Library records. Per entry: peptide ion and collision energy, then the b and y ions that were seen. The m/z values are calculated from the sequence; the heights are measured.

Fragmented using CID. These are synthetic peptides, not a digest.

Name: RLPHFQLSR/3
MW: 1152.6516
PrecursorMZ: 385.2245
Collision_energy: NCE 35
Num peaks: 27
135.600 1 b2^2+
175.119 15 y1
184.126 1 b3^2+
188.121 1 y3^2+
252.150 2 y4^2+
252.656 53 b4^2+
262.151 10 y2
270.192 6 b2
325.685 24 y5^2+
326.190 30 b5^2+
367.245 34 b3
375.235 64 y3
390.219 6 b6^2+
394.214 2 y6^2+
442.741 10 y7^2+
446.761 8 b7^2+
490.277 4 b8^2+
499.283 4 y8^2+
503.294 53 y4
504.304 100 b4
650.362 34 y5
651.373 16 b5
779.431 1 b6
787.421 1 y6
884.474 1 y7
892.515 1 b7
997.558 1 y8

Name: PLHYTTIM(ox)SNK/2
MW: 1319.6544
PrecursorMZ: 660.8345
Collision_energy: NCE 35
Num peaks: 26
211.144 1 b2
261.156 3 y2
304.657 1 y5^2+
348.188 13 y3
348.203 13 b3
355.181 1 y6^2+
357.184 1 b6^2+
487.237 1 y8^2+
487.244 1 b8^2+
495.223 7 y4
511.266 10 b4
555.766 100 y9^2+
587.782 2 b10^2+
608.307 8 y5
612.308 13 y10^2+
612.314 13 b5
709.355 8 y6
713.362 3 b6
810.403 26 y7
826.446 4 b7
973.466 47 y8
973.481 47 b8
1060.513 2 b9
1110.525 10 y9
1174.556 3 b10
1223.609 1 y10

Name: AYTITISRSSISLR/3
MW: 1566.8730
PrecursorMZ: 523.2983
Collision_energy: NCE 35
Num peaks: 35
175.119 3 y1
188.121 1 y3^2+
235.108 17 b2
244.663 3 y4^2+
288.179 4 y5^2+
288.203 4 y2
331.695 2 y6^2+
336.155 10 b3
375.235 20 y3
409.746 17 y7^2+
449.239 10 b4
453.262 15 y8^2+
453.756 44 b8^2+
488.319 38 y4
497.272 27 b9^2+
509.804 25 y9^2+
540.788 18 b10^2+
550.287 4 b5
560.328 74 y10^2+
575.351 13 y5
597.330 9 b11^2+
616.870 39 y11^2+
640.846 4 b12^2+
662.383 40 y6
663.371 17 b6
667.394 100 y12^2+
697.388 13 b13^2+
748.925 42 y13^2+
750.403 3 b7
818.484 3 y7
905.516 1 y8
906.504 2 b8
993.536 1 b9
1080.568 2 b10
1280.684 1 b12

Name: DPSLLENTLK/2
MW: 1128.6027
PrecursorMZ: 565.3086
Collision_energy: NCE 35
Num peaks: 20
213.087 7 b2
260.197 2 y2
300.119 11 b3
359.211 2 y6^2+
361.245 3 y3
413.203 13 b4
415.753 1 y7^2+
459.269 14 y8^2+
475.287 13 y4
507.795 17 y9^2+
526.287 27 b5
604.330 48 y5
655.330 9 b6
717.414 100 y6
769.373 2 b7
830.498 19 y7
870.420 3 b8
917.530 21 y8
983.504 6 b9
1014.583 1 y9

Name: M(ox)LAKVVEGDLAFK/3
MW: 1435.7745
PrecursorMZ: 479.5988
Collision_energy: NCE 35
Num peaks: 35
147.113 3 y1
183.113 1 y3^2+
239.655 4 y4^2+
261.127 15 b2
294.181 12 y2
325.679 4 y6^2+
329.701 10 b6^2+
332.164 4 b3
365.218 13 y3
390.200 6 y7^2+
394.223 15 b7^2+
422.733 5 b8^2+
439.735 5 y8^2+
460.259 10 b4
478.302 1 y4
480.247 1 b9^2+
489.269 5 y9^2+
536.789 5 b10^2+
553.316 6 y10^2+
559.327 15 b5
572.308 5 b11^2+
588.835 100 y11^2+
593.329 7 y5
645.377 26 y12^2+
645.842 26 b12^2+
650.351 51 y6
658.396 10 b6
779.393 36 y7
787.438 2 b7
844.460 1 b8
878.462 3 y8
959.487 1 b9
977.530 2 y9
1143.608 1 b11
1176.662 1 y11

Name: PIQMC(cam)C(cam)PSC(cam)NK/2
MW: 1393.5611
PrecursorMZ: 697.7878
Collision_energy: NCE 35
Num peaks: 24
211.144 6 b2
261.156 5 y2
303.139 1 y5^2+
339.203 43 b3
383.155 1 y6^2+
421.186 9 y3
463.170 5 y7^2+
470.243 13 b4
508.218 7 y4
528.690 1 y8^2+
592.719 46 y9^2+
605.271 85 y5
630.274 16 b5
649.261 13 y10^2+
765.302 49 y6
790.304 29 b6
887.357 3 b7
925.332 81 y7
974.389 7 b8
1056.373 100 y8
1134.420 8 b9
1184.432 78 y9
1248.463 7 b10
1297.516 5 y10

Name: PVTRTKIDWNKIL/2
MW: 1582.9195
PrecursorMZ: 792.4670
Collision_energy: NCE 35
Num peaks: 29
245.186 1 y2
298.176 1 b3
342.214 1 b6^2+
373.281 2 y3
451.261 1 y7^2+
454.277 1 b4
456.269 1 b8^2+
487.324 1 y4
515.308 1 y8^2+
549.309 1 b9^2+
555.325 1 b5
565.832 1 y9^2+
606.330 5 b10^2+
670.378 57 b11^2+
673.403 10 y5
683.420 4 b6
694.406 3 y11^2+
726.920 100 b12^2+
796.504 3 b7
901.514 2 y7
911.531 27 b8
1029.609 1 y8
1097.610 6 b9
1130.657 1 y9
1211.653 5 b10
1286.758 1 y10
1339.748 1 b11
1387.806 1 y11
1452.832 1 b12

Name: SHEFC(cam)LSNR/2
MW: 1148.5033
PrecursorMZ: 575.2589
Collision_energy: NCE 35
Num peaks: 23
175.119 1 y1
225.098 49 b2
245.143 1 y4^2+
251.108 1 b4^2+
289.162 3 y2
325.158 1 y5^2+
354.141 31 b3
376.194 14 y3
398.692 1 y6^2+
431.182 1 b7^2+
463.213 1 y7^2+
488.203 1 b8^2+
489.278 9 y4
501.209 8 b4
531.743 22 y8^2+
649.309 21 y5
661.240 5 b5
774.324 10 b6
796.377 63 y6
861.356 3 b7
925.420 100 y7
975.399 2 b8
1062.479 1 y8

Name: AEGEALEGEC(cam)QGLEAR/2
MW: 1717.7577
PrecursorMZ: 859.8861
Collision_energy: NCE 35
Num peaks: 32
246.156 3 y2
258.108 2 b3
375.199 14 y3
387.151 3 b4
458.188 4 b5
488.283 6 y4
510.232 1 y9^2+
545.304 21 y5
571.272 10 b6
631.296 4 y11^2+
666.814 3 y12^2+
673.363 12 y6
700.315 20 b7
731.336 4 y13^2+
757.336 5 b8
759.846 18 y14^2+
824.368 5 y15^2+
833.393 33 y7
886.379 8 b9
962.436 14 y8
1019.457 100 y9
1046.410 6 b10
1148.500 65 y10
1174.468 11 b11
1231.490 5 b12
1261.584 27 y11
1332.621 16 y12
1344.574 15 b13
1461.664 1 y13
1473.616 10 b14
1518.685 2 y14
1544.653 7 b15